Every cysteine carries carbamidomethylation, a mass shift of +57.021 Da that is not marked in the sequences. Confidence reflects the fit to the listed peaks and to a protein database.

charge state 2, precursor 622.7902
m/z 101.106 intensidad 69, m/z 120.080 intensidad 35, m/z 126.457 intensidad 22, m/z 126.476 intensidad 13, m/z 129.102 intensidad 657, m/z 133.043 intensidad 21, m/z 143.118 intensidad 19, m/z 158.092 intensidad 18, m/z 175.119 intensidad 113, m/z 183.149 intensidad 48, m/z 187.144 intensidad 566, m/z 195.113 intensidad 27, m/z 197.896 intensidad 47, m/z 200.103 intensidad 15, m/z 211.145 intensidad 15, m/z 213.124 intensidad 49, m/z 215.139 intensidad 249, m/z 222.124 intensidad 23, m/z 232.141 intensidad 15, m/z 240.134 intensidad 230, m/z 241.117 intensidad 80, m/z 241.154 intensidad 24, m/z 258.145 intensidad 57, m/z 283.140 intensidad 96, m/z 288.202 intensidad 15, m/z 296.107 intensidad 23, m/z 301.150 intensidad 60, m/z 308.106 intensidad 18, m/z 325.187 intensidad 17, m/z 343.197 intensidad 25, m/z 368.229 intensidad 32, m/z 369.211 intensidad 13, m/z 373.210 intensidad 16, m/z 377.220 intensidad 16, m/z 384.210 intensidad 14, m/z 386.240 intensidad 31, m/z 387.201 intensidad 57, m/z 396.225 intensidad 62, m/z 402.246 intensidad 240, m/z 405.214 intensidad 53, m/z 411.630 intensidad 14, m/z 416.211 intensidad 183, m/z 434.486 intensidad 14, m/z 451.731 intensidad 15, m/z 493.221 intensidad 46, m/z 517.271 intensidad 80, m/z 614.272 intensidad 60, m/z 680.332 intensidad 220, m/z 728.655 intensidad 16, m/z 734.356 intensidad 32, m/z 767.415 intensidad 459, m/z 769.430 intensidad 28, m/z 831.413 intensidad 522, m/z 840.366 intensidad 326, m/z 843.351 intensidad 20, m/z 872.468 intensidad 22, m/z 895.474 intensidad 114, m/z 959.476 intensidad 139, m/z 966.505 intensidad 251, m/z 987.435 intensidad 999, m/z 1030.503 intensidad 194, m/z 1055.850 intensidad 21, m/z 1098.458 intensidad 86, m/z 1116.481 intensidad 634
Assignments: 175.119 = y(1), 288.202 = y(2), 402.246 = y(3), 517.271 = y(4), 680.332 = y(5), 840.366 = y(6), 987.435 = y(7), 1116.481 = y(8), 258.145 = b(2), 405.214 = b(3), 158.092 = y(1)-NH3, 1098.458 = y(8)-H2O, 240.134 = b(2)-H2O, 241.117 = b(2)-NH3, 387.201 = b(3)-H2O, 101.106 = a(1), 377.220 = a(3), 614.272 = p-NH3^2+, 308.106 = internal FC, 120.080 = imm(F), 133.043 = imm(C(cam))
Match: KEFCYDNLR [99%]
PTMs: only the fixed ones
Chemical formula: C54H81N15O17S
Precursor mass error: +0.2 ppm
Share of listed intensity explained: 45%
Bond coverage: 8 of 8
From protein: Coronin (SMACR_02227, A0A8S8ZN49)
Residues: 21-29
Precursor neutral mass: 1243.566 Da
Likely also present: TIAGAPIQNM[Oxidation]GR (2+), giving 215.139 = b(2), 232.141 = y(2), 343.197 = b(4), 493.221 = y(4), 734.356 = y(6), 831.413 = y(7), 959.476 = y(9), 1030.503 = y(10)

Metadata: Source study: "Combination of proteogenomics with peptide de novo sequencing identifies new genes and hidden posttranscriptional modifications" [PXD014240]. Organism(s): Sordaria macrospora. Experimental condition: strain: R19027 (wild type); genotype: wild type; genome: PRJNA391581; material: mycelium; time: 7 days; medium: BMM liquid medium; method: trypsin digestion, pH 8. For digestion, trypsin was used.